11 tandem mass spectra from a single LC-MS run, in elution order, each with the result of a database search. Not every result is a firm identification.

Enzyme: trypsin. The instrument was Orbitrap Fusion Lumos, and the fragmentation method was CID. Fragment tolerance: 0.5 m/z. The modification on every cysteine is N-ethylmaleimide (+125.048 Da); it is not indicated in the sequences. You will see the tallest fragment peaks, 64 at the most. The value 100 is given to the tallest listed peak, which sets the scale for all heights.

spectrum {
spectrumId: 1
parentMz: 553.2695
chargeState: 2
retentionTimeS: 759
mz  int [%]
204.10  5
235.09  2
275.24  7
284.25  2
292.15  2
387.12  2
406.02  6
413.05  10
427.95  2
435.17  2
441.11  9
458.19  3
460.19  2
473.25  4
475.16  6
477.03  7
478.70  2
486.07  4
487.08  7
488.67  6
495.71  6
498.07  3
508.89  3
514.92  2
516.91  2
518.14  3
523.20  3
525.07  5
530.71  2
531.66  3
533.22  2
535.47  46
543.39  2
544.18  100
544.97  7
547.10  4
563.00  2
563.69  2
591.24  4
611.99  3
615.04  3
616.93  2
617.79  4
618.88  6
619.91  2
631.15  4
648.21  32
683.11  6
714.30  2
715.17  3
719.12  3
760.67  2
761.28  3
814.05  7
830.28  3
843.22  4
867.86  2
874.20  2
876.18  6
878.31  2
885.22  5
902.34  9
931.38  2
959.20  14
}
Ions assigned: y2 +GK at 204.10, y3 +A at 275.24, y4 +M at 406.02, y5 +A at 477.03, y6 +N at 591.24, y7 +G at 648.21, y8 +L at 761.28, b4 at 458.19, b9 at 902.34, b10 +G at 959.20, y5-NH3 at 460.19, y7-NH3 at 631.15, b4-NH3 at 441.11, b5-NH3 at 498.07, b7-NH3 at 683.11, b9-NH3 at 885.22, p-H2O 2+ at 544.18
Proposed peptide: QTDLGNAMAGK (prob. 99%)
Mods: none
Precursor error: +1.0 ppm
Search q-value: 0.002

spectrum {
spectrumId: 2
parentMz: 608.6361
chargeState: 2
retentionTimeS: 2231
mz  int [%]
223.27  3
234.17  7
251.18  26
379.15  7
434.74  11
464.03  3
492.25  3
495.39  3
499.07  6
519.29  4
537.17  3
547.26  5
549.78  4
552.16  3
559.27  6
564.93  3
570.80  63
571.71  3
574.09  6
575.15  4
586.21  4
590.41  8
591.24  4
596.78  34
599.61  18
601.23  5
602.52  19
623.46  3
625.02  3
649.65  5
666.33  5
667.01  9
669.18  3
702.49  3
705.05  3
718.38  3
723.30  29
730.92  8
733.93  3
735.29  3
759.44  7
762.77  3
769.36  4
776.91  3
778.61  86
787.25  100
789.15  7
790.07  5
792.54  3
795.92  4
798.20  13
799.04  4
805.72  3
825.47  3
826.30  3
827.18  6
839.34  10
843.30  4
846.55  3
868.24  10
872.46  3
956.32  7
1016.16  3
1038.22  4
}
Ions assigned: none
Proposed peptide: unidentified

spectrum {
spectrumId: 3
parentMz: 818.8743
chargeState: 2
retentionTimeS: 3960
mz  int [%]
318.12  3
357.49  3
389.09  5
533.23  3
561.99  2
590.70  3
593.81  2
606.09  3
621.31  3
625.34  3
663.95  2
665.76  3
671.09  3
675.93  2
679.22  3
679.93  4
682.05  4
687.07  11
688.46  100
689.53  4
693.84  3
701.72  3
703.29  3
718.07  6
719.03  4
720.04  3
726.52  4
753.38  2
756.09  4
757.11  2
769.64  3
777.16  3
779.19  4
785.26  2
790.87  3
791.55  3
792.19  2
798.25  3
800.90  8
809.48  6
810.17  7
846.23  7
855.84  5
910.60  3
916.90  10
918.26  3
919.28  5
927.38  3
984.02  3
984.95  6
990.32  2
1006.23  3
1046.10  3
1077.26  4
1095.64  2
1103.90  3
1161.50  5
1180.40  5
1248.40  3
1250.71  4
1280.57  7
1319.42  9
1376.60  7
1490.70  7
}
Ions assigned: none
Proposed peptide: no peptide assigned

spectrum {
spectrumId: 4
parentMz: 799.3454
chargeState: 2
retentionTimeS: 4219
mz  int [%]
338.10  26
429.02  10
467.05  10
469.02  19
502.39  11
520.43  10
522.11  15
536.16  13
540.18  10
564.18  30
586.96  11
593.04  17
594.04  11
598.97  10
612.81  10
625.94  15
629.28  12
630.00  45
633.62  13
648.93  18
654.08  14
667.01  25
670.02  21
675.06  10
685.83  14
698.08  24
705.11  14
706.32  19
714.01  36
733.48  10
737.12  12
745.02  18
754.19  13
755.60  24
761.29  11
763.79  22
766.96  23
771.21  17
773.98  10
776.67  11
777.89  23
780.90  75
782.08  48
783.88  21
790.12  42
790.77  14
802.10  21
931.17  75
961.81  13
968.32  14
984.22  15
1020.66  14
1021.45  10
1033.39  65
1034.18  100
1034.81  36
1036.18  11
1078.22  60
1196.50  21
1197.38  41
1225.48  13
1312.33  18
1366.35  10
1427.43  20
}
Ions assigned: y2 +YR at 338.10, y3 +E at 467.05, y4 +Y at 630.00, y5 +D at 745.02, y6 +G at 802.10, y7 +E at 931.17, y8 +F at 1078.22, y9 +F at 1225.48, y11 +SD at 1427.43, y11 2+ at 714.01, y12 2+ +V at 763.79, b6 at 667.01, b9 +EGD at 968.32, p-H2O 2+ at 790.12
Proposed peptide: AVSDFFEGDYEYR (prob. 99%)
Mods: none
Precursor error: +1.9 ppm
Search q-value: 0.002

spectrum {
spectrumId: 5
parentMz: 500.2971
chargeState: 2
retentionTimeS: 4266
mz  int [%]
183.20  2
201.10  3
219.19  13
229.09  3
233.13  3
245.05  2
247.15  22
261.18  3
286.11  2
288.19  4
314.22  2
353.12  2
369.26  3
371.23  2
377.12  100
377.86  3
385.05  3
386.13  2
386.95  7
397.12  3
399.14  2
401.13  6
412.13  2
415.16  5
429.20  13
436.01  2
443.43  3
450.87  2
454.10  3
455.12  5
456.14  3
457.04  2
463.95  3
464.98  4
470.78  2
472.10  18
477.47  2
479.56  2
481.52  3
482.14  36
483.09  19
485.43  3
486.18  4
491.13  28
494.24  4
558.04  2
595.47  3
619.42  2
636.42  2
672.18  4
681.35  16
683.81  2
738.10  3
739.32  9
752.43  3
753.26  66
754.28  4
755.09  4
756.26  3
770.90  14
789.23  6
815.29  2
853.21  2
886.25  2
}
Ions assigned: y4 at 472.10, y7 +PAI at 753.26, y7 2+ at 377.12, b2 +VF at 247.15, b4 +PA at 415.16, y4-H2O at 454.10, y4-NH3 at 455.12, b2-H2O at 229.09, b4-H2O at 397.12, a2 at 219.19, p-H2O 2+ at 491.13, y7 M+1 at 754.28
Proposed peptide: VFPAIDIPK (prob. 75%); alternatively something unlisted (prob. 25%)

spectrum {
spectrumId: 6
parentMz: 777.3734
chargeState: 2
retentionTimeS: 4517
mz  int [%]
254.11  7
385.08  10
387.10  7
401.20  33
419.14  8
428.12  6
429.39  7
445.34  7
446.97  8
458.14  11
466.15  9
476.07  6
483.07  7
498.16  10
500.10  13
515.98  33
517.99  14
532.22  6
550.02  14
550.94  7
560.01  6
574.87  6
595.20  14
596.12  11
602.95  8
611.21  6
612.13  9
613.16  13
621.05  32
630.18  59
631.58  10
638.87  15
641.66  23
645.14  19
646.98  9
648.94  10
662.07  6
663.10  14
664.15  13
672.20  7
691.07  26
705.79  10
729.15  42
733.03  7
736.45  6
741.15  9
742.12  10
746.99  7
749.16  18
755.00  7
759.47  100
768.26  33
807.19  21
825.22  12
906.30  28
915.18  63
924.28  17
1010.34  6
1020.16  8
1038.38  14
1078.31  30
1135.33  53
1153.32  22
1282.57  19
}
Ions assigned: y3 +PER at 401.20, y4 +D at 515.98, y5 +N at 630.18, y6 +V at 729.15, y7 +W at 915.18, y8 +Y at 1078.31, y9 +G at 1135.33, y10 +F at 1282.57, y10 2+ at 641.66, y11 2+ +V at 691.07, b4 at 419.14, b5 +G at 476.07, b7 +YW at 825.22, b8 +V at 924.28, b9 +N at 1038.38, b10 +D at 1153.32, y4-H2O at 498.16, y5-H2O at 612.13, y5-NH3 at 613.16, b3-H2O at 254.11, b6-H2O at 621.05, b7-H2O at 807.19, b8-H2O at 906.30, b9-H2O at 1020.16, a6 at 611.21, a9 at 1010.34, b5-H2O or y7 2+ at 458.14, p-H2O 2+ at 768.26
Proposed peptide: ATVFGYWVNDPER (prob. 99%)
Mods: none
Precursor error: +0.8 ppm
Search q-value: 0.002

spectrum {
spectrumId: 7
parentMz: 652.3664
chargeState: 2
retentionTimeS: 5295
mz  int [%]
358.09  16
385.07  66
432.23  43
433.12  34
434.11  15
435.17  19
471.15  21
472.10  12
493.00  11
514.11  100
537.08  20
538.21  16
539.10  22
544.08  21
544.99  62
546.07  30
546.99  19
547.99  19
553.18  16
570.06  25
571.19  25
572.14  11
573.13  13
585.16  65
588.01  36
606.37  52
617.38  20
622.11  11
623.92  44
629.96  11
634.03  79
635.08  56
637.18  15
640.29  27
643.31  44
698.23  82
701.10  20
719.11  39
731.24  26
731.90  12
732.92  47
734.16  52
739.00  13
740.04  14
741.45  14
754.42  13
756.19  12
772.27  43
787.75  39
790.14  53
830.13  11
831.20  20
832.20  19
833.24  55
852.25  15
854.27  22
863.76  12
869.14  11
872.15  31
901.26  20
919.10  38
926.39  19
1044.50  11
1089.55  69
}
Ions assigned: y3 +PIR at 385.07, y4 +E at 514.11, y5 +A at 585.16, y6 +I at 698.23, y8 +DI at 926.39, y9 +Y at 1089.55, b4 at 493.00, b6 +II at 719.11, b7 +A at 790.14, b7-H2O at 772.27, b8-H2O at 901.26, p-H2O 2+ at 643.31
Proposed peptide: TIYDIIAEPIR (prob. 95%)
Mods: none
Precursor error: -0.1 ppm
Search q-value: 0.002

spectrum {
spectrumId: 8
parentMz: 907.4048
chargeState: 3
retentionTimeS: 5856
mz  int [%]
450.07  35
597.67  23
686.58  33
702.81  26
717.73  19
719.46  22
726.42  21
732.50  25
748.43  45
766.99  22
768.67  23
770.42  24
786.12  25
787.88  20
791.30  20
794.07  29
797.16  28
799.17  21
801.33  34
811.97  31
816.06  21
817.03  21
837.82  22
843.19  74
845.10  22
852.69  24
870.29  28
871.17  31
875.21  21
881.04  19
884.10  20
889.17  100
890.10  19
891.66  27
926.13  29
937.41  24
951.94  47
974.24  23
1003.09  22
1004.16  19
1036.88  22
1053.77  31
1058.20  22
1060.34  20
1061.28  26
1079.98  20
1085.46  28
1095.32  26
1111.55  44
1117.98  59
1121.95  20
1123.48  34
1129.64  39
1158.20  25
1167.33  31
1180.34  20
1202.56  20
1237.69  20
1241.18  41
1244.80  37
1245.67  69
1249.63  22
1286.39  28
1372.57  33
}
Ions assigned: y11 at 1249.63, y19 2+ at 1095.32, b7 at 748.43, b12 at 1372.57, y10-NH3 at 1085.46, b17-H2O 2+ at 1003.09
Proposed peptide: (pyro)-QYAGEDTHELNMVFQFEHVGSNGK (prob. 35%); alternatively something unlisted (prob. 65%)

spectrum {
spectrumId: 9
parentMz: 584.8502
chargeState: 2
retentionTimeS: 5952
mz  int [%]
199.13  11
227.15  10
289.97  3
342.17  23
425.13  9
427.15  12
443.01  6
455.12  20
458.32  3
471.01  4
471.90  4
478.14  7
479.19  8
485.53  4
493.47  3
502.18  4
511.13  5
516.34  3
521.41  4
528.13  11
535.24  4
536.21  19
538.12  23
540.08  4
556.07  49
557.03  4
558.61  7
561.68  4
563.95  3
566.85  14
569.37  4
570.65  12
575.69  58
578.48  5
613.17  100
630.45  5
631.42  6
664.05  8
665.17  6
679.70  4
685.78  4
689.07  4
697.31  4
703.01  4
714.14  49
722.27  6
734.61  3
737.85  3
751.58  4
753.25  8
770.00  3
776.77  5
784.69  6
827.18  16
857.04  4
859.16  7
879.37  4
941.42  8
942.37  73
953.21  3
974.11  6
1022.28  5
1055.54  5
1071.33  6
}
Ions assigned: none
Proposed peptide: no peptide assigned

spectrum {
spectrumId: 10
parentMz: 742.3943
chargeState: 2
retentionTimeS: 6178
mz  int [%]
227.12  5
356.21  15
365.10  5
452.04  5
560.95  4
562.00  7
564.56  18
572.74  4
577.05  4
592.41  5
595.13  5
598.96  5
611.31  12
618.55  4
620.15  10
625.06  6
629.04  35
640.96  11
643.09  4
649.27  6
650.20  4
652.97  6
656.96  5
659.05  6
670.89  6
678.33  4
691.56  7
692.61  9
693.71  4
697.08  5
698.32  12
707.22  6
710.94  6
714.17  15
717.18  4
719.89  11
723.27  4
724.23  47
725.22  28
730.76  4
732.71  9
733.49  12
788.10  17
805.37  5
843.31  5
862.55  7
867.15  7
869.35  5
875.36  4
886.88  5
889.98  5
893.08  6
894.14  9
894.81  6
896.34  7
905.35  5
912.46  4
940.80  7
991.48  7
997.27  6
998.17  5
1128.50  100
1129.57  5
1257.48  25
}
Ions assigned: y3 +FAK at 365.10, y5 +YI at 640.96, y6 +F at 788.10, y10 at 1128.50, y10 2+ at 564.56, y11 +E at 1257.48, y11 2+ at 629.04, b2 +II at 227.12, b3 +E at 356.21, b8 at 843.31, y11-H2O 2+ at 620.15, b7-H2O at 678.33, p-H2O 2+ at 733.49, y10 M+1 at 1129.57
Proposed peptide: IIEPDGAFYIFAK (prob. 70%); alternatively something unlisted (prob. 30%)

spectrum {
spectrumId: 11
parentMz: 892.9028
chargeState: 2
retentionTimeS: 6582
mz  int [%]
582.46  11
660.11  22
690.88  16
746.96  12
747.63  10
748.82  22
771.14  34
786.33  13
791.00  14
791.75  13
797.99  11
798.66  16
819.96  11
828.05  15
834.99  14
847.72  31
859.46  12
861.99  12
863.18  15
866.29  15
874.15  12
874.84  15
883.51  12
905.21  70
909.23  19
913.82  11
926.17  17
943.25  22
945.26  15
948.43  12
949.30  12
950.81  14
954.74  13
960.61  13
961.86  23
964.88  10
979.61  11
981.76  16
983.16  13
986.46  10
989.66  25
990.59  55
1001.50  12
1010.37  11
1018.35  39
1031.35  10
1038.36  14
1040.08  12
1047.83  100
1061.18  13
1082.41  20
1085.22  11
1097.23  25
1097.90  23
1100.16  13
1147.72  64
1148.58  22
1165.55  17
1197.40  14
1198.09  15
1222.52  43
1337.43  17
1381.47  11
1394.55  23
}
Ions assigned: y5 at 660.11, y7 +NM at 905.21, y8 +I at 1018.35, y9 +F at 1165.55, y10 +G at 1222.52, y11 +D at 1337.43, y12 +G at 1394.55, y13 2+ +F at 771.14, b8-NH3 at 863.18
Proposed peptide: ENFGDGFINMCTAIK (prob. 99%)
Mods: only the fixed ones
Precursor error: +0.1 ppm
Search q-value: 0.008